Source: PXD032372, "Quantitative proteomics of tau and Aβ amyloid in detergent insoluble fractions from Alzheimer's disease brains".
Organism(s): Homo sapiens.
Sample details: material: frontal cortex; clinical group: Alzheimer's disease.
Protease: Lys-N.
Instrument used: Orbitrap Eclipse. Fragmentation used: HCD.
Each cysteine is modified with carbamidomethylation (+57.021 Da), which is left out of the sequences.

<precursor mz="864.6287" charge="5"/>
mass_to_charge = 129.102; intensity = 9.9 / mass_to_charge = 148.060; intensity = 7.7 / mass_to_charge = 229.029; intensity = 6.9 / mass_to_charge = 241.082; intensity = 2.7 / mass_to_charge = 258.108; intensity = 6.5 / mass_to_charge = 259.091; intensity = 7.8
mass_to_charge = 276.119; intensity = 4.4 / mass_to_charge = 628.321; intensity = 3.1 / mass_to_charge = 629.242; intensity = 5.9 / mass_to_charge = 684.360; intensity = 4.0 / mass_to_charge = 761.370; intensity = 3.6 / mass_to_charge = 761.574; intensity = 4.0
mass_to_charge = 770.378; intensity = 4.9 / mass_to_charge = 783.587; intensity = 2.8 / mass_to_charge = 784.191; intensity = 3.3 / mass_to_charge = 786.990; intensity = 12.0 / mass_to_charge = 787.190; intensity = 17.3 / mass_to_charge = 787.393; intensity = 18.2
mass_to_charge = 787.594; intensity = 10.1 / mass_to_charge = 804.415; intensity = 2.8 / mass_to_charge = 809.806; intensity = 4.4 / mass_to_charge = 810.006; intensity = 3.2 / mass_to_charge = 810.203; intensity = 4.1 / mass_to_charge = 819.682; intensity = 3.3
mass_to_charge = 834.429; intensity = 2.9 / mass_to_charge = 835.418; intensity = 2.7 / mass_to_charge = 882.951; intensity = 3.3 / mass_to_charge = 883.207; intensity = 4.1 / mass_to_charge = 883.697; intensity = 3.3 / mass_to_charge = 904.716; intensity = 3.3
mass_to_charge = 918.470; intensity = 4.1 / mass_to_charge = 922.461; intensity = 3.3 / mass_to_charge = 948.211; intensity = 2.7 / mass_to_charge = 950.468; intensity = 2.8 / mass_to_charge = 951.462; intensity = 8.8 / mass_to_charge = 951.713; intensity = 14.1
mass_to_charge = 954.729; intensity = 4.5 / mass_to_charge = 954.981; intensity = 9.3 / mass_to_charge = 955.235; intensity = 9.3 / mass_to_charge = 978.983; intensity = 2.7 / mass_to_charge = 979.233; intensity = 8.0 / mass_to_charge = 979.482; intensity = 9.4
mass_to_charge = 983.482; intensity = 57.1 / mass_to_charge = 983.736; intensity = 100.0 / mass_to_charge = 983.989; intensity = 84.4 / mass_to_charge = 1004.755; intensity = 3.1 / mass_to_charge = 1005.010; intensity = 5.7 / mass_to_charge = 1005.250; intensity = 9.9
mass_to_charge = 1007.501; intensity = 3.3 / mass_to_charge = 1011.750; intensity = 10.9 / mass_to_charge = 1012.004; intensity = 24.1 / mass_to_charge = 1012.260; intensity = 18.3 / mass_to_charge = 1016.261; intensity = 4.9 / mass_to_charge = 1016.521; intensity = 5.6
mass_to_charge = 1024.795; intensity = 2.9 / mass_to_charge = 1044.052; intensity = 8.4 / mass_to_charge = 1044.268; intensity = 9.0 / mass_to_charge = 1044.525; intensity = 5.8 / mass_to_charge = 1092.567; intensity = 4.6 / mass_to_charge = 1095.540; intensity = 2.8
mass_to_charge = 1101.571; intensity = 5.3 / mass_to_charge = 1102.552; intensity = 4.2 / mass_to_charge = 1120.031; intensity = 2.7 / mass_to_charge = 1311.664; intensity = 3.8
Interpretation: KHEGFERDLAALGDKVNSLGETAERLIQSHPESAEDLQE, probability 60%
Marked peaks:
148.060  y1
258.108  y2-H2O
259.091  y2-NH3
276.119  y2
684.360  b12^2
761.370  b14-H2O^2
770.378  b14^2
834.429  b15^2
1095.540  b9-NH3
1101.571  b30^3
1120.031  y20^2